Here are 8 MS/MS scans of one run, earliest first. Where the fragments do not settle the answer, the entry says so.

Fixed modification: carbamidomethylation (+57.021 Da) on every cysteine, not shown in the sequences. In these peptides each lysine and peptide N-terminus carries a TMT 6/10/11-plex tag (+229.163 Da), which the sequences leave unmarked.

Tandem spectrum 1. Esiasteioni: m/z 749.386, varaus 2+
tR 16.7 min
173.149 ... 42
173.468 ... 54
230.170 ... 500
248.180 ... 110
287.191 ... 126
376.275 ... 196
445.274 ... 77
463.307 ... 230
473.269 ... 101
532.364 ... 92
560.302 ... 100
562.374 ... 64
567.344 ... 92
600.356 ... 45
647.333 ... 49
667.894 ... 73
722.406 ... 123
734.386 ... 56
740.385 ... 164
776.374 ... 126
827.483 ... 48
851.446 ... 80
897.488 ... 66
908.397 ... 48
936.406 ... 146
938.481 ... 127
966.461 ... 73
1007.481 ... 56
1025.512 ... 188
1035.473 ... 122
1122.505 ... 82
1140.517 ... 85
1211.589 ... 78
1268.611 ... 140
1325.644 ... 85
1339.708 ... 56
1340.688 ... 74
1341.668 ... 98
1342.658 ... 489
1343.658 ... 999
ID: GWSSECVSK
Match confidence: 0.90
Modifications: only the fixed ones; Monoisotopic mass: 1496.7699 Da; Matched intensity: 49%
Ions assigned:
173.149 ... 42 ?
173.468 ... 54 ?
230.170 ... 500 intact tag
248.180 ... 110 ?
287.191 ... 126 b1
376.275 ... 196 y1
445.274 ... 77 a2
463.307 ... 230 y2
473.269 ... 101 b2
532.364 ... 92 ?
560.302 ... 100 b3
562.374 ... 64 y3
567.344 ... 92 ?
600.356 ... 45 ?
647.333 ... 49 b4
667.894 ... 73 ?
722.406 ... 123 y4
734.386 ... 56 ?
740.385 ... 164 precursor-H2O²⁺
776.374 ... 126 b5
827.483 ... 48 ?
851.446 ... 80 y5
897.488 ... 66 ?
908.397 ... 48 ?
936.406 ... 146 b6
938.481 ... 127 y6
966.461 ... 73 ?
1007.481 ... 56 a7
1025.512 ... 188 y7
1035.473 ... 122 b7
1122.505 ... 82 b8
1140.517 ... 85 ?
1211.589 ... 78 y8
1268.611 ... 140 ?
1325.644 ... 85 ?
1339.708 ... 56 ?
1340.688 ... 74 ?
1341.668 ... 98 ?
1342.658 ... 489 ?
1343.658 ... 999 ?

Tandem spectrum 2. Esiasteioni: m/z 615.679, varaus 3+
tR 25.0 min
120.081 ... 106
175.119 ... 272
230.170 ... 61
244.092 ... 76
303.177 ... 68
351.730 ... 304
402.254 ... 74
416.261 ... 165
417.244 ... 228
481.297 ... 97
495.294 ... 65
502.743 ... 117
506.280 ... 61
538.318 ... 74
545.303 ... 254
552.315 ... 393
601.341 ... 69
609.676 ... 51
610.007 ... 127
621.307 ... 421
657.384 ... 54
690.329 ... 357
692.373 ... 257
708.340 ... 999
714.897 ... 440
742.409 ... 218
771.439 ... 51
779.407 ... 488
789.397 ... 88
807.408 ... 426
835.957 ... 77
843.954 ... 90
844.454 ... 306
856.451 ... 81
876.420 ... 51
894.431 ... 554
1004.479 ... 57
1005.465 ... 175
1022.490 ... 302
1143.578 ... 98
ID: KDTWNPLDLER
Match confidence: 0.99
Modifications: only the fixed ones; Monoisotopic mass: 1844.0198 Da; Matched intensity: 31%
Ions assigned:
120.081 ... 106 ?
175.119 ... 272 y1
230.170 ... 61 intact tag
244.092 ... 76 ?
303.177 ... 68 ?
351.730 ... 304 b2²⁺
402.254 ... 74 b3²⁺
416.261 ... 165 ?
417.244 ... 228 y3
481.297 ... 97 ?
495.294 ... 65 b4²⁺
502.743 ... 117 ?
506.280 ... 61 ?
538.318 ... 74 ?
545.303 ... 254 ?
552.315 ... 393 b5²⁺
601.341 ... 69 ?
609.676 ... 51 precursor-H2O³⁺
610.007 ... 127 precursor-NH3³⁺
621.307 ... 421 ?
657.384 ... 54 b7²⁺
690.329 ... 357 ?
692.373 ... 257 ?
708.340 ... 999 ?
714.897 ... 440 b8²⁺
742.409 ... 218 y6
771.439 ... 51 b9²⁺
779.407 ... 488 ?
789.397 ... 88 ?
807.408 ... 426 ?
835.957 ... 77 b10²⁺
843.954 ... 90 ?
844.454 ... 306 ?
856.451 ... 81 y7
876.420 ... 51 ?
894.431 ... 554 ?
1004.479 ... 57 ?
1005.465 ... 175 ?
1022.490 ... 302 ?
1143.578 ... 98 y9

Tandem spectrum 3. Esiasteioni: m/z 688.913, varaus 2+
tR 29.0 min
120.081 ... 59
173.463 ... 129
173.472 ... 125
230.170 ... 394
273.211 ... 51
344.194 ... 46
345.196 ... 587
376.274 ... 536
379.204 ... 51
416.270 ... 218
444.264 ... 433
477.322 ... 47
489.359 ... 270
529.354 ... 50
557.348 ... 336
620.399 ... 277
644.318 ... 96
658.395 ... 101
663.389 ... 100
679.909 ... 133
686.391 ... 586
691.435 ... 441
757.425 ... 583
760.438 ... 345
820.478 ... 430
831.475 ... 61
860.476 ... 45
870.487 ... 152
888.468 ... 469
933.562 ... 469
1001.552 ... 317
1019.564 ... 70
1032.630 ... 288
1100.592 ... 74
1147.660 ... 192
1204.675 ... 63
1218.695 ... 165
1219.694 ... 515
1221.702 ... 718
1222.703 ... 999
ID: DVLEAMIK
Match confidence: 0.99
Modifications: only the fixed ones; Monoisotopic mass: 1375.8151 Da; Matched intensity: 63%
Ions assigned:
120.081 ... 59 ?
173.463 ... 129 ?
173.472 ... 125 ?
230.170 ... 394 intact tag
273.211 ... 51 ?
344.194 ... 46 ?
345.196 ... 587 b1
376.274 ... 536 y1
379.204 ... 51 ?
416.270 ... 218 a2
444.264 ... 433 b2
477.322 ... 47 ?
489.359 ... 270 y2
529.354 ... 50 a3
557.348 ... 336 b3
620.399 ... 277 y3
644.318 ... 96 ?
658.395 ... 101 a4
663.389 ... 100 ?
679.909 ... 133 precursor-H2O²⁺
686.391 ... 586 b4
691.435 ... 441 y4
757.425 ... 583 b5
760.438 ... 345 ?
820.478 ... 430 y5
831.475 ... 61 ?
860.476 ... 45 a6
870.487 ... 152 ?
888.468 ... 469 b6
933.562 ... 469 y6
1001.552 ... 317 b7
1019.564 ... 70 ?
1032.630 ... 288 y7
1100.592 ... 74 ?
1147.660 ... 192 ?
1204.675 ... 63 ?
1218.695 ... 165 ?
1219.694 ... 515 ?
1221.702 ... 718 ?
1222.703 ... 999 ?

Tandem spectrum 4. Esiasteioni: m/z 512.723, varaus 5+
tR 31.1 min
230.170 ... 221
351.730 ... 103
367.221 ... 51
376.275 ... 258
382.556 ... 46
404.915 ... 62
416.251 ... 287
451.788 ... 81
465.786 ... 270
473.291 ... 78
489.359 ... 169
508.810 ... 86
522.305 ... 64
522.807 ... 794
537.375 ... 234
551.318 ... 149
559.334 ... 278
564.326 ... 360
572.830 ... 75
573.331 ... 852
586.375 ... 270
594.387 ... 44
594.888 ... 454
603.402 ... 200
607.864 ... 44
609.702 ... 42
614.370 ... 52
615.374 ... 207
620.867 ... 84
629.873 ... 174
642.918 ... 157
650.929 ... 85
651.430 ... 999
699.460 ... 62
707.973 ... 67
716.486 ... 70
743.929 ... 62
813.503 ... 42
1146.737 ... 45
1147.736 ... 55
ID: KDEVNTLLDKLNLK
Match confidence: 0.99
Modifications: only the fixed ones; Monoisotopic mass: 2558.5819 Da; Matched intensity: 83%
Ions assigned:
230.170 ... 221 intact tag
351.730 ... 103 b2²⁺
367.221 ... 51 ?
376.275 ... 258 y1
382.556 ... 46 ?
404.915 ... 62 ?
416.251 ... 287 b3²⁺
451.788 ... 81 ?
465.786 ... 270 b4²⁺
473.291 ... 78 internal-DK
489.359 ... 169 y2
508.810 ... 86 ?
522.305 ... 64 ?
522.807 ... 794 b5²⁺
537.375 ... 234 y5²⁺
551.318 ... 149 ?
559.334 ... 278 ?
564.326 ... 360 b6-H2O²⁺
572.830 ... 75 ?
573.331 ... 852 b6²⁺
586.375 ... 270 y3-NH3
594.387 ... 44 ?
594.888 ... 454 y6²⁺
603.402 ... 200 y3
607.864 ... 44 ?
609.702 ... 42 ?
614.370 ... 52 ?
615.374 ... 207 b10³⁺
620.867 ... 84 b7-H2O²⁺
629.873 ... 174 b7²⁺
642.918 ... 157 y7-NH3²⁺
650.929 ... 85 ?
651.430 ... 999 y7²⁺
699.460 ... 62 y4-NH3
707.973 ... 67 y8²⁺
716.486 ... 70 y4
743.929 ... 62 b9²⁺
813.503 ... 42 ?
1146.737 ... 45 ?
1147.736 ... 55 ?

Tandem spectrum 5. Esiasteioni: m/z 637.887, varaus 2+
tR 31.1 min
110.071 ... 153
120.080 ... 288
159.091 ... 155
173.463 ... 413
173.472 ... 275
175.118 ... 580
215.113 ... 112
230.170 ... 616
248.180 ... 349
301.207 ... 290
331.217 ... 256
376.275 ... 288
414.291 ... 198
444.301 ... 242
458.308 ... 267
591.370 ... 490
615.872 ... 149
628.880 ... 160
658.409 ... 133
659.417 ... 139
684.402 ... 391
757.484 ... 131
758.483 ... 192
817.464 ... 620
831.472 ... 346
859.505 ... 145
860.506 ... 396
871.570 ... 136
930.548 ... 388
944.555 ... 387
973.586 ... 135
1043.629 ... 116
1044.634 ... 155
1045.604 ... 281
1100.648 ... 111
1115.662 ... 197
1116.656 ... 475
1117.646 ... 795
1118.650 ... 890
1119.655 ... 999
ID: TIFPELLGR
Match confidence: 0.99
Modifications: only the fixed ones; Monoisotopic mass: 1273.7597 Da; Matched intensity: 42%
Ions assigned:
110.071 ... 153 ?
120.080 ... 288 imm F
159.091 ... 155 ?
173.463 ... 413 ?
173.472 ... 275 ?
175.118 ... 580 y1
215.113 ... 112 y2-NH3
230.170 ... 616 intact tag
248.180 ... 349 ?
301.207 ... 290 ?
331.217 ... 256 b1
376.275 ... 288 ?
414.291 ... 198 ?
444.301 ... 242 b2
458.308 ... 267 y4
591.370 ... 490 b3
615.872 ... 149 ?
628.880 ... 160 precursor-H2O²⁺
658.409 ... 133 ?
659.417 ... 139 ?
684.402 ... 391 y6
757.484 ... 131 ?
758.483 ... 192 ?
817.464 ... 620 b5
831.472 ... 346 y7
859.505 ... 145 ?
860.506 ... 396 ?
871.570 ... 136 ?
930.548 ... 388 b6
944.555 ... 387 y8
973.586 ... 135 ?
1043.629 ... 116 b7
1044.634 ... 155 ?
1045.604 ... 281 ?
1100.648 ... 111 b8
1115.662 ... 197 ?
1116.656 ... 475 ?
1117.646 ... 795 ?
1118.650 ... 890 ?
1119.655 ... 999 ?

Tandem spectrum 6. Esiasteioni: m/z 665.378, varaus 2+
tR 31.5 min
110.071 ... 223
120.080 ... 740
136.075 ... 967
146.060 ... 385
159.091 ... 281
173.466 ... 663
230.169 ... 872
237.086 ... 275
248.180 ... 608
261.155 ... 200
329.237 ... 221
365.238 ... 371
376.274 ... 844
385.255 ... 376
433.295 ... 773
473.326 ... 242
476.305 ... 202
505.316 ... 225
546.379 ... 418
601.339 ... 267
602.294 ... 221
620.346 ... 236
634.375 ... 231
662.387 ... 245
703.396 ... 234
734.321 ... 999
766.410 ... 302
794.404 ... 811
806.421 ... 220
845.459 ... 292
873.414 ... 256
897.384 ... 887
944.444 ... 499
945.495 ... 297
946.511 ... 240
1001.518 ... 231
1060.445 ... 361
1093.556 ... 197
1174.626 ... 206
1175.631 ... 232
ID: VFWPADLPR
Match confidence: 0.98
Modifications: only the fixed ones; Monoisotopic mass: 1328.7444 Da; Matched intensity: 21%
Ions assigned:
110.071 ... 223 ?
120.080 ... 740 imm F
136.075 ... 967 ?
146.060 ... 385 ?
159.091 ... 281 imm W
173.466 ... 663 ?
230.169 ... 872 intact tag
237.086 ... 275 ?
248.180 ... 608 ?
261.155 ... 200 ?
329.237 ... 221 b1
365.238 ... 371 ?
376.274 ... 844 ?
385.255 ... 376 y3
433.295 ... 773 ?
473.326 ... 242 ?
476.305 ... 202 b2
505.316 ... 225 ?
546.379 ... 418 ?
601.339 ... 267 ?
602.294 ... 221 ?
620.346 ... 236 ?
634.375 ... 231 ?
662.387 ... 245 b3
703.396 ... 234 ?
734.321 ... 999 ?
766.410 ... 302 ?
794.404 ... 811 ?
806.421 ... 220 ?
845.459 ... 292 ?
873.414 ... 256 ?
897.384 ... 887 ?
944.444 ... 499 ?
945.495 ... 297 b6
946.511 ... 240 ?
1001.518 ... 231 y8
1060.445 ... 361 ?
1093.556 ... 197 ?
1174.626 ... 206 ?
1175.631 ... 232 ?

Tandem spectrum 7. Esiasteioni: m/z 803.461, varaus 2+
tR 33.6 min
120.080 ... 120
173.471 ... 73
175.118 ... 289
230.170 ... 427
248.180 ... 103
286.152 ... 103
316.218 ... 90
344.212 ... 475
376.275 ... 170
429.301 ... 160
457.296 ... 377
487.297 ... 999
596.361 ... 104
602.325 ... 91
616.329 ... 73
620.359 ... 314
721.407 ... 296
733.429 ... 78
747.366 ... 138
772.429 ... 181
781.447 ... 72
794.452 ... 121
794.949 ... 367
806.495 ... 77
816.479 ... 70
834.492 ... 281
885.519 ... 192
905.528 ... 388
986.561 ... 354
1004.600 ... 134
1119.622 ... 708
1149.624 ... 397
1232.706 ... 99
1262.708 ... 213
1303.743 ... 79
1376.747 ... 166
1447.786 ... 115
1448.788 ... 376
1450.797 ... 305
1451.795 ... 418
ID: NLYTLAVDLAQR
Match confidence: 0.99
Modifications: only the fixed ones; Monoisotopic mass: 1604.9089 Da; Matched intensity: 76%
Ions assigned:
120.080 ... 120 ?
173.471 ... 73 ?
175.118 ... 289 y1
230.170 ... 427 intact tag
248.180 ... 103 ?
286.152 ... 103 y2-NH3
316.218 ... 90 a1
344.212 ... 475 b1
376.275 ... 170 ?
429.301 ... 160 a2
457.296 ... 377 b2
487.297 ... 999 y4
596.361 ... 104 ?
602.325 ... 91 y5
616.329 ... 73 ?
620.359 ... 314 b3
721.407 ... 296 b4
733.429 ... 78 ?
747.366 ... 138 ?
772.429 ... 181 y7
781.447 ... 72 ?
794.452 ... 121 precursor-H2O²⁺
794.949 ... 367 precursor-NH3²⁺
806.495 ... 77 a5
816.479 ... 70 b5-H2O
834.492 ... 281 b5
885.519 ... 192 y8
905.528 ... 388 b6
986.561 ... 354 y9
1004.600 ... 134 b7
1119.622 ... 708 b8
1149.624 ... 397 y10
1232.706 ... 99 b9
1262.708 ... 213 y11
1303.743 ... 79 b10
1376.747 ... 166 ?
1447.786 ... 115 ?
1448.788 ... 376 ?
1450.797 ... 305 ?
1451.795 ... 418 ?

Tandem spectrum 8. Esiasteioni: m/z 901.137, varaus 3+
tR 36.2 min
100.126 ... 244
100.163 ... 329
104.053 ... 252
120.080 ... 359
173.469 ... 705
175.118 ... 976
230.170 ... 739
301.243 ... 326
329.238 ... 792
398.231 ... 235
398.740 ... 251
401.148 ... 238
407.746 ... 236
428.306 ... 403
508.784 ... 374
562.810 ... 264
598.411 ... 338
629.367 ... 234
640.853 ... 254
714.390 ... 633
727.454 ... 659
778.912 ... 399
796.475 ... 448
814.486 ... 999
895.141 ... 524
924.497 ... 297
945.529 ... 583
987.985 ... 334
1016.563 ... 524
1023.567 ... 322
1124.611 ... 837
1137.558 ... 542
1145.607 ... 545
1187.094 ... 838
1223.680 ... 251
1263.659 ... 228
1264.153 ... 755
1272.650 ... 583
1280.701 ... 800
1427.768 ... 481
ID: LSLGEETGEELLEEEDIGAVLAR
Match confidence: 0.60
Lower-ranked matches: something unlisted (prob. 0.40)
Ions assigned:
100.126 ... 244 ?
100.163 ... 329 ?
104.053 ... 252 ?
120.080 ... 359 ?
173.469 ... 705 ?
175.118 ... 976 y1
230.170 ... 739 intact tag
301.243 ... 326 ?
329.238 ... 792 ?
398.231 ... 235 ?
398.740 ... 251 y8-H2O²⁺
401.148 ... 238 ?
407.746 ... 236 y8²⁺
428.306 ... 403 ?
508.784 ... 374 ?
562.810 ... 264 ?
598.411 ... 338 ?
629.367 ... 234 ?
640.853 ... 254 ?
714.390 ... 633 y13²⁺
727.454 ... 659 ?
778.912 ... 399 y14²⁺
796.475 ... 448 y8-H2O
814.486 ... 999 y8
895.141 ... 524 precursor-H2O³⁺
924.497 ... 297 ?
945.529 ... 583 ?
987.985 ... 334 ?
1016.563 ... 524 b8
1023.567 ... 322 ?
1124.611 ... 837 ?
1137.558 ... 542 ?
1145.607 ... 545 b9
1187.094 ... 838 ?
1223.680 ... 251 ?
1263.659 ... 228 ?
1264.153 ... 755 ?
1272.650 ... 583 ?
1280.701 ... 800 ?
1427.768 ... 481 y13

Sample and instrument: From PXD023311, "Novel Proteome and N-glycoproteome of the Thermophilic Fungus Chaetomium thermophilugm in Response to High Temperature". Sample species: Thermochaetoides thermophila. Conditions of this sample: strain: CGMCC 3.17990; material: mycelium; medium: CCM medium; time: 3 days growth; temperature: 30, 50 and 55 °C mixed in one TMT set; fraction: 4. Proteins were subjected to digestion with trypsin. Fragmentation was carried out by HCD, with Q Exactive Plus as the instrument.